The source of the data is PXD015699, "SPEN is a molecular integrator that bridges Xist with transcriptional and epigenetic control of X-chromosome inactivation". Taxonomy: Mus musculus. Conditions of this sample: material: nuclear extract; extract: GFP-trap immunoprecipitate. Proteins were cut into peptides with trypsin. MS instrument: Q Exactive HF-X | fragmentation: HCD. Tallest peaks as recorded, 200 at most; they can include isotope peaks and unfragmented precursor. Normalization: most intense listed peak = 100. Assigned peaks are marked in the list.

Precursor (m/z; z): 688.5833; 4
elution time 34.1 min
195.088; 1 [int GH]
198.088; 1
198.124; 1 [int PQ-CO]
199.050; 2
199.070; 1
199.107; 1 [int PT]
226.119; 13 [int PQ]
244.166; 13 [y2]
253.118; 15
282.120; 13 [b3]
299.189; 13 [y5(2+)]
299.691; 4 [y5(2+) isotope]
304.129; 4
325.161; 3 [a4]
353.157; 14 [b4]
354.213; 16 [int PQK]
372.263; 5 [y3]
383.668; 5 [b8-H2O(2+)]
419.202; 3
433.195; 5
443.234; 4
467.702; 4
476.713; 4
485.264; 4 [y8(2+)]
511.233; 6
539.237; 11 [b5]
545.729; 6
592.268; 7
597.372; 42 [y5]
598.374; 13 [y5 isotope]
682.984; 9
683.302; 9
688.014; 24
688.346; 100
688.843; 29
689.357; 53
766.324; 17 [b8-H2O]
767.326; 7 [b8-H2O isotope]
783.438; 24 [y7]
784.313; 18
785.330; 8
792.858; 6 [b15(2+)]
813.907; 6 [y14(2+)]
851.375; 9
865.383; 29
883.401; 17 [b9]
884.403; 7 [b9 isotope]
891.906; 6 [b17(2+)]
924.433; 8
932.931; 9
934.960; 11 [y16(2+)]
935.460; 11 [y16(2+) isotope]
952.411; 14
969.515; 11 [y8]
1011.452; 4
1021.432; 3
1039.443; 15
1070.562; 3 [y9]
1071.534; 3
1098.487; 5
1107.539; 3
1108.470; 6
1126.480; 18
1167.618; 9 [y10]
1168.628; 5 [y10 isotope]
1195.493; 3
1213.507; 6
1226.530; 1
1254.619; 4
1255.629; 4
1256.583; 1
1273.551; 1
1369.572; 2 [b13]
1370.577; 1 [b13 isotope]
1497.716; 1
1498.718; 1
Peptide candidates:
1) SGHAWSGTVNQEDKSPTWGEPQKPK - 99%
Calculated monoisotopic mass: 2750.3049 Da
Matched intensity: 41%
Backbone bonds with an ion: 13 of 24
Protein match: Trinucleotide repeat-containing gene 6C protein (Tnrc6c, Q3UHC0)
Location: 554-578
Protein's organism: Mus musculus
Observed mass: 2750.304 Da
Stretches of unproven order: S1-H3, S6-V9, N10-Q11, E12-D13, K14-S15, G19-E20, P21-Q22, P24-K25